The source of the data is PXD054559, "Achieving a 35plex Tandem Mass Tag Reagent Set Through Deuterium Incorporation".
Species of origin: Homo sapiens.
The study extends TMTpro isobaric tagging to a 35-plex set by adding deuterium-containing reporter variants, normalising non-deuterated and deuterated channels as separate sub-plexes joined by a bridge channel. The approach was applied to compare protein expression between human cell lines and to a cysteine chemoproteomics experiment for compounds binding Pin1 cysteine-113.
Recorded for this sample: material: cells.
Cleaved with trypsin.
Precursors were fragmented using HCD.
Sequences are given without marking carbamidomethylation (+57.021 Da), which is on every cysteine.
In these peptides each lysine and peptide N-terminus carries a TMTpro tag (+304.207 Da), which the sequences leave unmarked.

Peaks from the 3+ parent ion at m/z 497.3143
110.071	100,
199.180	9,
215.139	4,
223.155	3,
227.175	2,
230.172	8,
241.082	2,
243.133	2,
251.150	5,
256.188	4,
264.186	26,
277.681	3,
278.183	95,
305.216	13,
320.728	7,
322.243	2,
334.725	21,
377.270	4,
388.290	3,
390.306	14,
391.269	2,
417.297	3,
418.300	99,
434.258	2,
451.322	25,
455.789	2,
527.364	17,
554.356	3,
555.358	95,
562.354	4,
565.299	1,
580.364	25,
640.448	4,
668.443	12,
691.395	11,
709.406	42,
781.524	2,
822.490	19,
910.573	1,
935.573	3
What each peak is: y1+ = 451.322; y2+ = 580.364; y3+ = 709.406; y4+ = 822.490; y5+ = 935.573; b1+ = 418.300; b2+ = 555.358; b2++ = 278.183; b3+ = 668.443; b3++ = 334.725; b4+ = 781.524; b4++ = 391.269; b5+ = 910.573; b5++ = 455.789; y2-H2O+ = 562.354; y3-H2O+ = 691.395; a1+ = 390.306; a2+ = 527.364; a3+ = 640.448; int(LI-CO) = 199.180; int(IE-CO) = 215.139; int(HL-CO) = 223.155; int(LI) = 227.175; int(IE) = 243.133; int(HL) = 251.150; imm. H = 110.071; intact tag = 305.216
Rank 1: LHLIEEK
Confidence: about even, 55%
Could also be: LHILEEK, less likely, 35%
Measured neutral mass: 1488.921 Da